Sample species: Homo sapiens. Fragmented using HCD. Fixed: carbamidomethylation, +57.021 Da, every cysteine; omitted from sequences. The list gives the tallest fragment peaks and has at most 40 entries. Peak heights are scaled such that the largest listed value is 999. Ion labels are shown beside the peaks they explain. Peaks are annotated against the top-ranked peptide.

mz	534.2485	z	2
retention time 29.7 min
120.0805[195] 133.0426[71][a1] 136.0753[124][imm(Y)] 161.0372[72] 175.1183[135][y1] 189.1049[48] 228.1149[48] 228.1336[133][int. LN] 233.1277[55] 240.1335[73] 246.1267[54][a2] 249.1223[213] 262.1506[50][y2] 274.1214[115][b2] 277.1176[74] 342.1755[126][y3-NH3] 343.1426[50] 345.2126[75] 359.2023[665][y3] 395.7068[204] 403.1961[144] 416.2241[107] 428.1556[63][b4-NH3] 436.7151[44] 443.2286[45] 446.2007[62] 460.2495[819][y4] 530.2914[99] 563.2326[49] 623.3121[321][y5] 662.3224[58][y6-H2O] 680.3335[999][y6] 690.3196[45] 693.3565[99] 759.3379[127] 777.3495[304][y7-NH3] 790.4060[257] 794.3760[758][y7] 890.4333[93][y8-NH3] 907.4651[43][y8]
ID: CLNGYTPSR - near certain, 99%
PTMs: only the fixed ones; Chemical formula: C44H70N14O15S; Intensity explained: 69%; From protein: Uridine-cytidine kinase 2 (UCK2, Q9BZX2); Species: Homo sapiens; Observed mass: 1066.482 Da